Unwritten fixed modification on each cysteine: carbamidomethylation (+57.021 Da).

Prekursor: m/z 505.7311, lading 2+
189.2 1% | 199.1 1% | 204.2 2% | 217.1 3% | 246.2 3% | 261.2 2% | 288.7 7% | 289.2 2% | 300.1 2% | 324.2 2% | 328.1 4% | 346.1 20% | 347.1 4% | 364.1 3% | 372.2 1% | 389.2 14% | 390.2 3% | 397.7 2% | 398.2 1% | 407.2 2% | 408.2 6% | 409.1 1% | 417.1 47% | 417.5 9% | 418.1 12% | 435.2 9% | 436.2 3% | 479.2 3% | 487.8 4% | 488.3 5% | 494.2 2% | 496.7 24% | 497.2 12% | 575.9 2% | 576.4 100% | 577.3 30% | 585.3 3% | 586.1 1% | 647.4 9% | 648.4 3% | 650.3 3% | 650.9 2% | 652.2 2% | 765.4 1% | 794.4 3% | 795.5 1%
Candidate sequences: {"ESFAPAGM(ox)GK": "99%"}
Theoretical neutral mass: 1009.4539 Da
Mass error: -6.2 ppm
Share of listed intensity explained: 75%
Backbone bonds with an ion: 6 of 9
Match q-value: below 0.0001
Annotation: y2 204.2 | b2 217.1 | y6^2 288.7 | b3-18 346.1 | b3 364.1 | y8^2 397.7 | y4 408.2 | y4 13C 409.1 | b4-18 417.1 | b4 435.2 | b4 13C 436.2 | y5 479.2 | precursor-18^2 496.7 | y6 576.4 | y6 13C 577.3 | b6-18 585.3 | b6-18 13C 586.1 | y7 647.4 | y7 13C 648.4 | y8 794.4 | y8 13C 795.5

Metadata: Species: Prymnesium parvum. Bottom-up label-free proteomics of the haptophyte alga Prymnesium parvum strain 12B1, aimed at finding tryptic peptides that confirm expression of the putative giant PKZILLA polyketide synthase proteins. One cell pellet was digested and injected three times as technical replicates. Sample details: strain: 12B1; material: lyophilized cell pellet; extract: tryptic peptides (urea/SDS lysate). Protease for the digest: trypsin. Mass spectrometer: Orbitrap Fusion. Fragmentation method: CID. Fragment tolerance: 0.5 m/z.